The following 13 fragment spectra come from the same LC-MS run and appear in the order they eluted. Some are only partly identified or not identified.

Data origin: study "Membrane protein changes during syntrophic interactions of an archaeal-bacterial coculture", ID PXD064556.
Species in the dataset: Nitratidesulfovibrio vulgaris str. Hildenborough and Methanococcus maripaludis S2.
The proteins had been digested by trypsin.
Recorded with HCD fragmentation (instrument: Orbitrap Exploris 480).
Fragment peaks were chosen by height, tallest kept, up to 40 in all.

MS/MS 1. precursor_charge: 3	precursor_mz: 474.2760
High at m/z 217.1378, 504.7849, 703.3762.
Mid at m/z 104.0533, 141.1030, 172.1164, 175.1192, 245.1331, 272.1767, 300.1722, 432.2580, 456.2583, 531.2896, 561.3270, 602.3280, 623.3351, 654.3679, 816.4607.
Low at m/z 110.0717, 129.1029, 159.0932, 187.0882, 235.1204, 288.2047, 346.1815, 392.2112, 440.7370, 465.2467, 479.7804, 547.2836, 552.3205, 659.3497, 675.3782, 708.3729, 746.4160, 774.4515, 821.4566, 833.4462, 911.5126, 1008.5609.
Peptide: LWLPHVKDERK
Match confidence: confident, 99%
Modified residues: none
Mass error: +5.3 ppm
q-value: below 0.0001
Marked peaks:
432.2580,y3
547.2836,y4
675.3782,y5
774.4515,y6
911.5126,y7
456.2583,y7 2+
1008.5609,y8
504.7849,y8 2+
561.3270,y9 2+
654.3679,y10 2+
300.1722,b2
129.1029,y1-H2O
552.3205,y9-H2O 2+
272.1767,a2
110.0717,immonium H
159.0932,immonium W
Probably mixed in: MITANEIR (2+, m/z 474.25): y1 175.1192, b2 245.1331, y2 288.2047, b3 346.1815, y4 531.2896, y5 602.3280, y6 703.3762, y7 816.4607

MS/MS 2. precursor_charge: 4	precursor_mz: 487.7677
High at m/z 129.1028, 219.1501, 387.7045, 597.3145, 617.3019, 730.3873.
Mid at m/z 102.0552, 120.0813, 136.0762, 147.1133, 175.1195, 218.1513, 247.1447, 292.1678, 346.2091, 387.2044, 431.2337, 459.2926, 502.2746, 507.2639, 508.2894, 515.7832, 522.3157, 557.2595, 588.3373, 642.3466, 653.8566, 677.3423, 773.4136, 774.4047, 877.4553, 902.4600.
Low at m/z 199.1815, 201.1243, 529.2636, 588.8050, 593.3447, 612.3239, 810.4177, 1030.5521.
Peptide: IKSPSEIYKEGQEIQAK
Match confidence: confident, 99%
Modified residues: none
Mass error: +5.3 ppm
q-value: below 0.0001
Marked peaks:
147.1133,y1
218.1513,y2
346.2091,y3
459.2926,y4
588.3373,y5
773.4136,y7
902.4600,y8
1030.5521,y9
515.7832,y9 2+
597.3145,y10 2+
653.8566,y11 2+
810.4177,y14 2+
612.3239,y16 3+
642.3466,b6
129.1028,y1-H2O
201.1243,y2-NH3
507.2639,y9-NH3 2+
588.8050,y10-NH3 2+
102.0552,immonium E
136.0762,immonium Y
Probably mixed in: VFLDAANAR (2+, m/z 488.77): y1 175.1195, b2 247.1447, y4 431.2337, y5 502.2746, y6 617.3019, y7 730.3873, y8 877.4553

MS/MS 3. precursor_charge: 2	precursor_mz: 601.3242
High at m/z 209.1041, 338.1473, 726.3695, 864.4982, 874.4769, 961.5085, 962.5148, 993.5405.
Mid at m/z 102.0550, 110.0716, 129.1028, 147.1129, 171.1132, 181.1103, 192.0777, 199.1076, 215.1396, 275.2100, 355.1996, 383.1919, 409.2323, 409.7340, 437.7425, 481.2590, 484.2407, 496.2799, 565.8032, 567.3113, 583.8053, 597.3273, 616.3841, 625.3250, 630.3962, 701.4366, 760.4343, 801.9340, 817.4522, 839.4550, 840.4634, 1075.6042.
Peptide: AHEYASILAAR
Match confidence: confident, 99%
Modified residues: none
Mass error: +7.3 ppm
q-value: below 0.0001
Marked peaks:
630.3962,y6
701.4366,y7
864.4982,y8
993.5405,y9
565.8032,y10 2+
209.1041,b2
338.1473,b3
181.1103,a2
102.0550,immonium E
110.0716,immonium H

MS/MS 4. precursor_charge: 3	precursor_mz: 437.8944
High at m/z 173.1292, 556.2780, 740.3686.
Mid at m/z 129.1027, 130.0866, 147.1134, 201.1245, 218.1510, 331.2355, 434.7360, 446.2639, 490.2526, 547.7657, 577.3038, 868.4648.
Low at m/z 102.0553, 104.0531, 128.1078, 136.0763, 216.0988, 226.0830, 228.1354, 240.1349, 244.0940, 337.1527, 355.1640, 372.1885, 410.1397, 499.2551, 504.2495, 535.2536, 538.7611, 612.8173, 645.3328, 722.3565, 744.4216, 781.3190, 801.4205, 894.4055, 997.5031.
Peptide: SLNEKYMDLAK
Match confidence: confident, 99%
Modified residues: none
Mass error: +5.6 ppm
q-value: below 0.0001
Marked peaks:
147.1134,y1
218.1510,y2
331.2355,y3
446.2639,y4
577.3038,y5
740.3686,y6
868.4648,y7
434.7360,y7 2+
997.5031,y8
499.2551,y8 2+
556.2780,y9 2+
612.8173,y10 2+
201.1245,b2
547.7657,b9 2+
129.1027,y1-H2O
130.0866,y1-NH3
722.3565,y6-H2O
490.2526,y8-H2O 2+
538.7611,b9-H2O 2+
173.1292,a2
216.0988,internal NE-CO
226.0830,internal NE-H2O
228.1354,internal LN
244.0940,internal NE
372.1885,internal NEK
410.1397,internal YMD
535.2536,internal NEKY
102.0553,immonium E
104.0531,immonium M
136.0763,immonium Y

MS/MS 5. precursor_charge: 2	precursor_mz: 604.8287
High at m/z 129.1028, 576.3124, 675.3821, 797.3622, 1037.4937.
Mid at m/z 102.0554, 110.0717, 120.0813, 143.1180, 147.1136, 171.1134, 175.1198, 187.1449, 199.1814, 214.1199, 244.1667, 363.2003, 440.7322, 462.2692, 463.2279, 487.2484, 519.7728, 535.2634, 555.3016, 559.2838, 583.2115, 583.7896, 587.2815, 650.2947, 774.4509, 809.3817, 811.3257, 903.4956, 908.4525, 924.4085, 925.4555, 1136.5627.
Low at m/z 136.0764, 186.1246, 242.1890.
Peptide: VALKFDTGMAR
Match confidence: confident, 99%
Modified residues: none
Mass error: +3.7 ppm
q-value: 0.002
Marked peaks:
175.1198,y1
535.2634,y5
650.2947,y6
797.3622,y7
925.4555,y8
463.2279,y8 2+
519.7728,y9 2+
555.3016,y10 2+
171.1134,b2
143.1180,a2
120.0813,immonium F
Probably mixed in: LLSNHDEVEVVNVTSR (3+, m/z 604.32): y3 363.2003, y4 462.2692, y5 576.3124, y6 675.3821, y7 774.4509, b7 809.3817, y8 903.4956, b8 908.4525, b9 1037.4937, b10 1136.5627

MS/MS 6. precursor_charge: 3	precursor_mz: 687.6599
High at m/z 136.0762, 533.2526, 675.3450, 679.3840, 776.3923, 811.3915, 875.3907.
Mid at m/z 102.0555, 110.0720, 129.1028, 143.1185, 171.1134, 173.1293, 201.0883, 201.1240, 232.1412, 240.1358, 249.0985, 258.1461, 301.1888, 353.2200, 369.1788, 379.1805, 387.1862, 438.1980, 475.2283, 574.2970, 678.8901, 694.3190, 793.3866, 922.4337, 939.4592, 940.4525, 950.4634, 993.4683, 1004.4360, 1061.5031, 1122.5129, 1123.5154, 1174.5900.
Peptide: GDPHSSIVEAEYTTVQDGR
Match confidence: confident, 99%
Modified residues: none
Mass error: +6.4 ppm
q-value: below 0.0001
Marked peaks:
232.1412,y2
475.2283,y4
574.2970,y5
675.3450,y6
776.3923,y7
939.4592,y8
694.3190,b7
793.3866,b8
922.4337,b9
993.4683,b10
1122.5129,b11
102.0555,immonium E
110.0720,immonium H
136.0762,immonium Y
1123.5154,b11 13C
Probably mixed in: GISIEPNMPGM[Oxidation]GR (2+, m/z 687.83): b2 171.1134, b3 258.1461, y3 379.1805, y5 533.2526, y8 875.3907, y9 1004.4360

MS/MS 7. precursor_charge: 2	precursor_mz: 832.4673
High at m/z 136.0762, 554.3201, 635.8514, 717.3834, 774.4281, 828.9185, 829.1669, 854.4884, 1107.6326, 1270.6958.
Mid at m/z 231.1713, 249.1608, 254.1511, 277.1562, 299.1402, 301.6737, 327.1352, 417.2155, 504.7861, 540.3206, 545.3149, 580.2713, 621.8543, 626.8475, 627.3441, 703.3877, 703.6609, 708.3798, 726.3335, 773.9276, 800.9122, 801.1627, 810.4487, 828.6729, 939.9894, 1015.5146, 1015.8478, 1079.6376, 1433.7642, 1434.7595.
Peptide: RKPSVGTQPGVYYIV
Match confidence: fairly confident, 90%
Modified residues: none
Mass error: +6.4 ppm
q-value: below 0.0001
Marked peaks:
231.1713,y2
810.4487,y7
854.4884,b8
504.7861,b10 2+
1107.6326,b11
554.3201,b11 2+
1270.6958,b12
635.8514,b12 2+
1433.7642,b13
717.3834,b13 2+
773.9276,b14 2+
545.3149,b11-H2O 2+
626.8475,b12-H2O 2+
627.3441,b12-NH3 2+
708.3798,b13-H2O 2+
1079.6376,a11
249.1608,internal YI-CO
254.1511,internal PGV
277.1562,internal YI
299.1402,internal YY-CO
327.1352,internal YY
417.2155,internal PGVY
136.0762,immonium Y
774.4281,b14 2+ 13C
1434.7595,b13 13C

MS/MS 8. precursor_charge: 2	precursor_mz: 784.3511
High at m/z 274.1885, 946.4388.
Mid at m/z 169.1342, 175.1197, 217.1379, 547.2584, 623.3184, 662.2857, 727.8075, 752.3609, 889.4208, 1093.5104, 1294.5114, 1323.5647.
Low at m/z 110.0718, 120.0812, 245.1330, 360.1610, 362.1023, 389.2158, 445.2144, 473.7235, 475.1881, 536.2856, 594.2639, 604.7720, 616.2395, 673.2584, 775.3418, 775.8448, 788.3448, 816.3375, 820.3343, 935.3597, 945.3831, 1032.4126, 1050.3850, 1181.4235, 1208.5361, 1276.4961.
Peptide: LMDDFGHESFDVR
Match confidence: confident, 99%
Modified residues: none
Mass error: +6.6 ppm
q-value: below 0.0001
Marked peaks:
175.1197,y1
274.1885,y2
389.2158,y3
536.2856,y4
623.3184,y5
752.3609,y6
889.4208,y7
445.2144,y7 2+
946.4388,y8
473.7235,y8 2+
1093.5104,y9
547.2584,y9 2+
1208.5361,y10
604.7720,y10 2+
1323.5647,y11
662.2857,y11 2+
727.8075,y12 2+
245.1330,b2
360.1610,b3
475.1881,b4
816.3375,b7
945.3831,b8
1032.4126,b9
1294.5114,b11
1276.4961,b11-H2O
217.1379,a2
788.3448,a7
775.3418,prec-H2O 2+
362.1023,internal MDD
110.0718,immonium H
120.0812,immonium F
775.8448,prec-H2O 2+ 13C

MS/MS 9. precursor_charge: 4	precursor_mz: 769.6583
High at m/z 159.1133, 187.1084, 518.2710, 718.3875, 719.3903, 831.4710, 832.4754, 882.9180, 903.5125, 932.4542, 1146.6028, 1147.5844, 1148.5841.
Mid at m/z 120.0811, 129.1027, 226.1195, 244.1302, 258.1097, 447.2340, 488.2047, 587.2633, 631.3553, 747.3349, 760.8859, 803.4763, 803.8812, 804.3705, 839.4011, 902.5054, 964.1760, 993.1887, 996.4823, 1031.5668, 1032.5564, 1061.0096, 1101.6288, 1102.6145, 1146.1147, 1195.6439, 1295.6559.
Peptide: VSGEDVVVSGANKEFVGQTAANIEQATKVK
Match confidence: fairly confident, 90%
Modified residues: none
Mass error: +5.1 ppm
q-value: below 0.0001
Marked peaks:
159.1133,y4 3+
803.4763,y7
1101.6288,y10
1146.1147,y22 2+
1195.6439,y23 2+
187.1084,b2
244.1302,b3
488.2047,b5
587.2633,b6
129.1027,y1-H2O
226.1195,b3-H2O
120.0811,immonium F
Probably mixed in: AATFDEALSIANGTR (2+, m/z 768.89): y4 447.2340, y5 518.2710, y6 631.3553, y7 718.3875, y8 831.4710, y9 902.5054

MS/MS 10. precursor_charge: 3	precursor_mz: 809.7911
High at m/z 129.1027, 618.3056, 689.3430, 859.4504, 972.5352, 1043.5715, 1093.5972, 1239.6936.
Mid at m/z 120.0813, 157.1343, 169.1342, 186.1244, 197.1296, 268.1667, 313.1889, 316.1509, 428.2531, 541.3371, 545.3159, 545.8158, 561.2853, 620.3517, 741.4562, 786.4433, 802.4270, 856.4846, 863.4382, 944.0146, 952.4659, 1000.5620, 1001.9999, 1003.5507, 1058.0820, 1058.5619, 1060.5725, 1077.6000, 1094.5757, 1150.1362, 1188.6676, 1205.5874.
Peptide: KIADLSLDFGKPVALGIAGPGMTR
Match confidence: confident, 99%
Modified residues: none
Mass error: +6.6 ppm
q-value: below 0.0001
Marked peaks:
561.2853,y5
618.3056,y6
689.3430,y7
802.4270,y8
859.4504,y9
972.5352,y10
1043.5715,y11
1239.6936,y13
620.3517,y13 2+
786.4433,y16 2+
944.0146,y19 2+
1000.5620,y20 2+
1058.0820,y21 2+
1093.5972,y22 2+
1150.1362,y23 2+
428.2531,b4
541.3371,b5
741.4562,b7
856.4846,b8
1003.5507,b9
1060.5725,b10
1188.6676,b11
169.1342,internal PV-CO
186.1244,internal GK
197.1296,internal PV
268.1667,internal PVA
316.1509,internal DLS
120.0813,immonium F

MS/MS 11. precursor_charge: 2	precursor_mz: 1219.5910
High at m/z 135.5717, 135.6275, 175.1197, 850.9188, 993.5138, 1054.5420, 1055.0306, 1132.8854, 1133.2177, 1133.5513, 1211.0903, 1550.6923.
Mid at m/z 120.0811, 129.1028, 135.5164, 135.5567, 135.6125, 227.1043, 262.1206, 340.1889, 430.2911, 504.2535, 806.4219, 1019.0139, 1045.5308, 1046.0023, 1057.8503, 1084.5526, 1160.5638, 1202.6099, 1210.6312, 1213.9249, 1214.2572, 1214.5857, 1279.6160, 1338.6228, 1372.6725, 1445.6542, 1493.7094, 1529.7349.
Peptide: VRYIQFADSMYFAPAQPYDR
Match confidence: tentative, 60%
Other contenders: none of these (tentative, 40%)
Marked peaks:
175.1197,y1
1445.6542,y12
993.5138,b8
1211.0903,prec-NH3 2+
120.0811,immonium F

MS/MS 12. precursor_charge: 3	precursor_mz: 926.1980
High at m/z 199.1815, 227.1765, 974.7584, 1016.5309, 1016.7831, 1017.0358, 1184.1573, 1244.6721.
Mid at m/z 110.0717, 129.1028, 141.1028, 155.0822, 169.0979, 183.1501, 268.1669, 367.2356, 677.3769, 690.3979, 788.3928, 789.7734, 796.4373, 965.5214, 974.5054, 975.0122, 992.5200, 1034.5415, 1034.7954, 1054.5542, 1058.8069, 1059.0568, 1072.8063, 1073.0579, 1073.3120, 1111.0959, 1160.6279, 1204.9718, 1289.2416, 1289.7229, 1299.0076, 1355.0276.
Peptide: AKPIPVQLPIGAEDRFEGVIDLITGK
Match confidence: tentative, 60%
Other contenders: none of these (tentative, 40%)
Marked peaks:
965.5214,y18 2+
1184.1573,y22 2+
1289.2416,y24 2+
129.1028,y1-H2O

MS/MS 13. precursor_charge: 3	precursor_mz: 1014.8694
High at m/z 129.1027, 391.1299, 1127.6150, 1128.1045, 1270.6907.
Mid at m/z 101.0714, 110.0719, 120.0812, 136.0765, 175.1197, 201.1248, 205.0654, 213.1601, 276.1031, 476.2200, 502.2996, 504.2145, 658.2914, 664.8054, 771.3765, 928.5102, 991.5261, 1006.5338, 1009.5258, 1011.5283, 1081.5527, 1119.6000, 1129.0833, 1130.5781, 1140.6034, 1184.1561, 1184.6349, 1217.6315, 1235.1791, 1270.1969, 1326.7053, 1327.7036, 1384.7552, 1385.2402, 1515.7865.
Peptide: M[Oxidation]GADIATIPFDVLDKLFNHPLTDNGIAK
Match confidence: tentative, 45%
Other contenders: M[Oxidation]GADIATIPFDVIDKLFNHPLTDNGIAK (tentative, 45%)
Marked peaks for the leading candidate:
502.2996,y5
928.5102,y9
1326.7053,y12
1127.6150,y20 2+
1184.1561,y21 2+
1270.1969,y23 2+
205.0654,b2
276.1031,b3
391.1299,b4
504.2145,b5
129.1027,y1-H2O
201.1248,y2-NH3
658.2914,b7-H2O
771.3765,b8-H2O
476.2200,a5
110.0719,immonium H
120.0812,immonium F
1327.7036,y12 13C